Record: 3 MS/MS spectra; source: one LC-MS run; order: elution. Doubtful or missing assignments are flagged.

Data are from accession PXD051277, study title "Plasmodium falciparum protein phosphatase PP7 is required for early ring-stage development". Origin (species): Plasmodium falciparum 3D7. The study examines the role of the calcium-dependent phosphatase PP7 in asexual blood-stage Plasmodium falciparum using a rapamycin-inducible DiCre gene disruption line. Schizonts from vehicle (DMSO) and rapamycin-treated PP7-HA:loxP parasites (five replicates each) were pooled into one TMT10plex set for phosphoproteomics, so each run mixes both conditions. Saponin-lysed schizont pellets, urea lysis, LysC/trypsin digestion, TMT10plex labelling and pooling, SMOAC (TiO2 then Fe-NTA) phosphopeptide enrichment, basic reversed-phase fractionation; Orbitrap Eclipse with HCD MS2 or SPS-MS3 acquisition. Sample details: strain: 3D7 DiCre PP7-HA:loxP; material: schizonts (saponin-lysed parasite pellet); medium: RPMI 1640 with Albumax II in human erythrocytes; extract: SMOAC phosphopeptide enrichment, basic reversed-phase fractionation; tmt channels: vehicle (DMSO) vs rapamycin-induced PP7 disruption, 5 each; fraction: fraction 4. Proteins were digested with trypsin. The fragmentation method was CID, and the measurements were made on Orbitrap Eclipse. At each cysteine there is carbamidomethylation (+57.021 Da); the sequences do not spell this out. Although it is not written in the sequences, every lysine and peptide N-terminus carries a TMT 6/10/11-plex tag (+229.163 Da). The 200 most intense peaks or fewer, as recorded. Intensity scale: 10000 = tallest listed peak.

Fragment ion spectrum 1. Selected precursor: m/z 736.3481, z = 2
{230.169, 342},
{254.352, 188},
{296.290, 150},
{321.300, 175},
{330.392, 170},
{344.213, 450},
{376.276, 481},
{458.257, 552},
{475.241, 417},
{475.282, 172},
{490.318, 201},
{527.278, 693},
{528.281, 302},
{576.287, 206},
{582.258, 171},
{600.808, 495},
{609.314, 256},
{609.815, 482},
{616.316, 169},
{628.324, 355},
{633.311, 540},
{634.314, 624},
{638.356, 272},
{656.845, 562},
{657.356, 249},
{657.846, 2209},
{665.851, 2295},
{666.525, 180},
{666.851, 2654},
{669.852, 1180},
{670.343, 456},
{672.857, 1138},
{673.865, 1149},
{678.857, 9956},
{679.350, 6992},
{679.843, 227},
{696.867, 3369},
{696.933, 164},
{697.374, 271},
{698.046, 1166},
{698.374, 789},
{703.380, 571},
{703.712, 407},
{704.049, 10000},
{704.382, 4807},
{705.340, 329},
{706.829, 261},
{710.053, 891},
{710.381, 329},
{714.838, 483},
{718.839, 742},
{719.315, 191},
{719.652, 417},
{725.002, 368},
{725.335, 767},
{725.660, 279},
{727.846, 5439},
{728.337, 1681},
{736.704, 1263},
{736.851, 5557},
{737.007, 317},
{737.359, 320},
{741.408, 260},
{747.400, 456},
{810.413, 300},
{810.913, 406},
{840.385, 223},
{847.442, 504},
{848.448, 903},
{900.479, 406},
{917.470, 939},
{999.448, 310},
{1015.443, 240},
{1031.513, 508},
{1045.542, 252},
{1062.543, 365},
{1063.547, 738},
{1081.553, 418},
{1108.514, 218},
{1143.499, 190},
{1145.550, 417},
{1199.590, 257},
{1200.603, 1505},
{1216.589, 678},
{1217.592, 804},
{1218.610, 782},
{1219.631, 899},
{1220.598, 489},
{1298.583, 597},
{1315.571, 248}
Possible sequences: {"NNS[+79.9663]TLGTYHR": 0.90}
PTMs: phosphorylation on S3; Formula: C56[13C]4H96N18[15N]O22P; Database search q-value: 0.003
Interpreted peaks: 527.28: b3-H3PO4; 458.26: b2; 633.31: y5; 847.44: y7; 344.21: b1; 475.24: y3; 1062.54: b8-H3PO4; 628.32: b4-H3PO4; 230.17: tag ion; 528.28: b3-H3PO4 13C; 741.41: b5-H3PO4; 1199.59: b9-H3PO4; 576.29: y4; 1143.50: b8-NH3

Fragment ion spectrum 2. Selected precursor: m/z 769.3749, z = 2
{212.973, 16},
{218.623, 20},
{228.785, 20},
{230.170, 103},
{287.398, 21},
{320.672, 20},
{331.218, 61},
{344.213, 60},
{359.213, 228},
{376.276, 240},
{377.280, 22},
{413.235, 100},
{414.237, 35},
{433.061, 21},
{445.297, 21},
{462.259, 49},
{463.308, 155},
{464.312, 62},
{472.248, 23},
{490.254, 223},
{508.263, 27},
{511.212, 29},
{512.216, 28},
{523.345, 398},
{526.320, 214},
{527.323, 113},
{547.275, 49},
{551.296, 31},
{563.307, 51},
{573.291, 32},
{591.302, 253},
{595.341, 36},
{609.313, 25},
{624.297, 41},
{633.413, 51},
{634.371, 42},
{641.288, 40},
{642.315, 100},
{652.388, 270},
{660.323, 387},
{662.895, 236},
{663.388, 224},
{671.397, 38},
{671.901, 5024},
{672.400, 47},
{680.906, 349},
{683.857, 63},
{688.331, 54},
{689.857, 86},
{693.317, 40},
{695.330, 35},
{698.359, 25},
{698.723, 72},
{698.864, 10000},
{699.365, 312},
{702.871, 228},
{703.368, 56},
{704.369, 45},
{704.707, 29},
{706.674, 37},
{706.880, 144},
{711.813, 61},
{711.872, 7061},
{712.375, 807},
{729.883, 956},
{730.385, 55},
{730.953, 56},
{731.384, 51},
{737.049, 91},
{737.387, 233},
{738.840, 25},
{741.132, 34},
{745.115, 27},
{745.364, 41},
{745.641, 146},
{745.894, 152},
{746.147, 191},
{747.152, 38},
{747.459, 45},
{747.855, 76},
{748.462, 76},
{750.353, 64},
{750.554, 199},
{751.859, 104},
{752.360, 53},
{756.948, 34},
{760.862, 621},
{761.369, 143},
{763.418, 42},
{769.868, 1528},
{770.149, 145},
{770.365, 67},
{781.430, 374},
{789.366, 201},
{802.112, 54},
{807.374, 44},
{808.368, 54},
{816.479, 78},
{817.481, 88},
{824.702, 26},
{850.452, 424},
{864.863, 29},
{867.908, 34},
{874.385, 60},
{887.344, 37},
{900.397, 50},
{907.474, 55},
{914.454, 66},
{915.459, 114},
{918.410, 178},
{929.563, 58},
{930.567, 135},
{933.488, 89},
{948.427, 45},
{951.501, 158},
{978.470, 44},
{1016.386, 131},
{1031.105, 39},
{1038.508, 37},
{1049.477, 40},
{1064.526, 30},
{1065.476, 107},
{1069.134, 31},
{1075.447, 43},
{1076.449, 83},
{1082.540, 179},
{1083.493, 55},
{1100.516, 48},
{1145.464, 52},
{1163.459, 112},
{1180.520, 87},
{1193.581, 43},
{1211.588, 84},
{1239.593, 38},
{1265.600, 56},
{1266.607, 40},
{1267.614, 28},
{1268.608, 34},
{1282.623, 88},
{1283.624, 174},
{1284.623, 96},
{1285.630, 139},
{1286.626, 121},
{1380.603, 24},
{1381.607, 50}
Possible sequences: {"NS[+79.9663]LS[+79.9663]NGISK": 0.90}
PTMs: phosphorylation on S2 and phosphorylation on S4; Formula: C53[13C]8H108N14[15N]2O25P2; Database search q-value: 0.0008
Interpreted peaks: 760.86: precursor-NH3 2+; 376.28: y1; 526.32: b3-H3PO4; 463.31: y2; 761.37: precursor-NH3 2+ 13C; 527.32: b3-H3PO4 13C; 230.17: tag ion; 413.24: b2-H3PO4; 816.48: y6-H3PO4; 914.45: y6; 464.31: y2 13C; 344.21: b1; 929.56: y7-H3PO4; 1145.46: b8-NH3; 633.41: y4; 747.46: y5; 807.37: b5-H3PO4; 1075.45: b7; 624.30: b3; 693.32: b4-H3PO4; 414.24: b2-H3PO4 13C; 511.21: b2; 377.28: y1 13C; 445.30: y2-H2O

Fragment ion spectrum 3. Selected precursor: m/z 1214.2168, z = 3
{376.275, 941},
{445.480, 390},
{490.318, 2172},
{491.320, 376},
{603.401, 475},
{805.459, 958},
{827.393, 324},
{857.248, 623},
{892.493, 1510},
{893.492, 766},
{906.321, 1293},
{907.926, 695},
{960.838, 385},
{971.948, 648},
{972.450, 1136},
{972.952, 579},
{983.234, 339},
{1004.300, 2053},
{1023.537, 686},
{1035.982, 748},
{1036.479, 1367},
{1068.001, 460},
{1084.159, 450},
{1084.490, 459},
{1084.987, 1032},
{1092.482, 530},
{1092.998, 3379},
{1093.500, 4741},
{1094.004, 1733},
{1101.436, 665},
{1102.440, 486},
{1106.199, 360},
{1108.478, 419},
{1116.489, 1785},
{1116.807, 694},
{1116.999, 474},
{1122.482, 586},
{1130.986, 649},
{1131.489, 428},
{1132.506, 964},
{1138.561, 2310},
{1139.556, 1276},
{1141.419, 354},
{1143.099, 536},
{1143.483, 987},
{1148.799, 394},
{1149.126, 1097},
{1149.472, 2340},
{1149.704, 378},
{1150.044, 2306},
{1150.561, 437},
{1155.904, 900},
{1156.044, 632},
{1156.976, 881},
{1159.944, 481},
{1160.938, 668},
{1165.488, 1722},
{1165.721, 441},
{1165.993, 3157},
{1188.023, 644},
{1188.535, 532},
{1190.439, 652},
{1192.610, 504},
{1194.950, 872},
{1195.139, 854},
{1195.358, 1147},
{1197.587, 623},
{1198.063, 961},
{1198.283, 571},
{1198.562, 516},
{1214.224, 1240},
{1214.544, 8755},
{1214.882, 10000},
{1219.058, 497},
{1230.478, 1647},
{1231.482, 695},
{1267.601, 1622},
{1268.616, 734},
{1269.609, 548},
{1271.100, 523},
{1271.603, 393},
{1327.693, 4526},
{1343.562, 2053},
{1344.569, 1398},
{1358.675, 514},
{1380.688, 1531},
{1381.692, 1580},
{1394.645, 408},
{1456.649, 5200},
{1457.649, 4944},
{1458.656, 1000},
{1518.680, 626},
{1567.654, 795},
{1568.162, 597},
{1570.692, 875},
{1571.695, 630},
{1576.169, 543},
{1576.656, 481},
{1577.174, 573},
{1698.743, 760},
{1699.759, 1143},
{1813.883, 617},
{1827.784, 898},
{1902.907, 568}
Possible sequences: {"ELSES[+79.9663]DMELLNQENDGFLEDMSDSINK": 0.55, "ELS[+79.9663]ESDMELLNQENDGFLEDMSDSINK": 0.45}
Localization is not certain.
Interpreted peaks (first sequence): 1456.65: b10; 1457.65: b10 13C; 1093.50: y17 2+ 13C; 1093.00: y17 2+; 1138.56: y8; 490.32: y2; 1343.56: b9; 1094.00: y17 2+ 13C2; 1230.48: b8; 1267.60: y9; 1381.69: y10 13C; 1380.69: y10; 892.49: y6; 1344.57: b9 13C; 1036.48: y16 2+ 13C; 1139.56: y8 13C; 1699.76: b12 13C; 972.45: y15 2+ 13C; 1458.66: b10 13C2; 1132.51: b8-H3PO4; 805.46: y5; 376.28: y1; 1827.78: b13; 1570.69: b11; 893.49: y6 13C; 1698.74: b12; 1035.98: y16 2+; 1231.48: b8 13C; 1023.54: y7; 1101.44: b7; 971.95: y15 2+; 1571.70: b11 13C; 972.95: y15 2+ 13C2; 1576.17: y25-H2O 2+; 1358.68: b10-H3PO4; 1102.44: b7 13C; 603.40: y3; 491.32: y2 13C